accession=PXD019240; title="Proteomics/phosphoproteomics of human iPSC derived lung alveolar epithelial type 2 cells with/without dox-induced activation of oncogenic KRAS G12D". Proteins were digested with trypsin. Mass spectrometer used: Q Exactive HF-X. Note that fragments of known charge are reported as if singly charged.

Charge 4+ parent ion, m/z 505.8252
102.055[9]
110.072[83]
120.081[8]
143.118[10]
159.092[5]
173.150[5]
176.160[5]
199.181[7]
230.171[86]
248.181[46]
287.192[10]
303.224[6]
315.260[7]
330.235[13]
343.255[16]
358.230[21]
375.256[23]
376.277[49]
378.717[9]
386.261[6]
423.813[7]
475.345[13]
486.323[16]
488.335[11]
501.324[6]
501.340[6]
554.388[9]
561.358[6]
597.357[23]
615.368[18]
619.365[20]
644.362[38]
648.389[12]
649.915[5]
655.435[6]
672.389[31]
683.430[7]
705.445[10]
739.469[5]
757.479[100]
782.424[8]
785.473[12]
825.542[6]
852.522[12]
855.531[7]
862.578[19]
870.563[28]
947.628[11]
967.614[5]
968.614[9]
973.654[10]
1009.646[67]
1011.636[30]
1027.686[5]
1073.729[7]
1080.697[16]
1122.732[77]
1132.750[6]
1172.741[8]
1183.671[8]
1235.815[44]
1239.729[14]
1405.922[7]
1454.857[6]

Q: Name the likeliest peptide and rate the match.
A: GAK[TMT6plex]EGIILFK[TMT6plex]EK[TMT6plex]
Chance of being right: 0.99

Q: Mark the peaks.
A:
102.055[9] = imm(E)
110.072[83] = unknown
120.081[8] = imm(F)
143.118[10] = unknown
159.092[5] = unknown
173.150[5] = unknown
176.160[5] = unknown
199.181[7] = unknown
230.171[86] = whole tag
248.181[46] = unknown
287.192[10] = unknown
303.224[6] = unknown
315.260[7] = unknown
330.235[13] = unknown
343.255[16] = unknown
358.230[21] = unknown
375.256[23] = unknown
376.277[49] = y1
378.717[9] = unknown
386.261[6] = unknown
423.813[7] = unknown
475.345[13] = unknown
486.323[16] = b3
488.335[11] = unknown
501.324[6] = parent-H2O++++
501.340[6] = unknown
554.388[9] = unknown
561.358[6] = unknown
597.357[23] = b4-H2O
615.368[18] = b4
619.365[20] = unknown
644.362[38] = unknown
648.389[12] = unknown
649.915[5] = unknown
655.435[6] = unknown
672.389[31] = b5
683.430[7] = unknown
705.445[10] = unknown
739.469[5] = unknown
757.479[100] = a6
782.424[8] = unknown
785.473[12] = b6
825.542[6] = unknown
852.522[12] = unknown
855.531[7] = unknown
862.578[19] = y3
870.563[28] = unknown
947.628[11] = unknown
967.614[5] = unknown
968.614[9] = unknown
973.654[10] = unknown
1009.646[67] = y4
1011.636[30] = b8
1027.686[5] = unknown
1073.729[7] = unknown
1080.697[16] = unknown
1122.732[77] = y5
1132.750[6] = unknown
1172.741[8] = unknown
1183.671[8] = unknown
1235.815[44] = y6
1239.729[14] = unknown
1405.922[7] = y8
1454.857[6] = unknown

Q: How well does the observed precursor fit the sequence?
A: Compared with the calculated m/z (505.8248), the error amounts to +0.8 ppm.

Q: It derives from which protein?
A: Lupus La protein (SSB, P05455), residues 267 to 278.